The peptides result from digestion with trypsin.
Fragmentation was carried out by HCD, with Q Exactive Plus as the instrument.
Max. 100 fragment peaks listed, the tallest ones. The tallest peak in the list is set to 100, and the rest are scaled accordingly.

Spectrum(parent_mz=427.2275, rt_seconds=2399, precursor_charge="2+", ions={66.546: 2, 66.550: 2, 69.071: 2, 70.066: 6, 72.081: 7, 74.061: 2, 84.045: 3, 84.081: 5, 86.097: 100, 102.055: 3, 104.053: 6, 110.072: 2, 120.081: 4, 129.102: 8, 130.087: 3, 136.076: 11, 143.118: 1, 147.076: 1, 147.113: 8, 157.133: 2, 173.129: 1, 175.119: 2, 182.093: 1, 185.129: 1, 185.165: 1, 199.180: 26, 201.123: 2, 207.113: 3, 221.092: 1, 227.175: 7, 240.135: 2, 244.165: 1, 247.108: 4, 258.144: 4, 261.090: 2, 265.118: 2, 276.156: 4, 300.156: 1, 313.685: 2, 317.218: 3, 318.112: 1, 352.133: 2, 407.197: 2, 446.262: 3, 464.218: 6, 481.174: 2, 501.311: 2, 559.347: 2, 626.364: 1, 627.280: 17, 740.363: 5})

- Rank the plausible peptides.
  {"ILYGMEK": "99%"}

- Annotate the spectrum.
  84.045 -> imm(E-H2O), 84.081 -> imm(K-NH3), 86.097 -> imm(L/I), 102.055 -> imm(E), 104.053 -> imm(M), 129.102 -> y1-H2O+, 130.087 -> y1-NH3+, 136.076 -> imm(Y), 147.113 -> y1+, 199.180 -> a2+, 221.092 -> int(YG), 227.175 -> b2+, 258.144 -> y2-H2O+, 261.090 -> int(ME), 276.156 -> y2+, 318.112 -> int(GME), 352.133 -> int(YGM), 407.197 -> y3+, 464.218 -> y4+, 481.174 -> int(YGME), 627.280 -> y5+, 740.363 -> y6+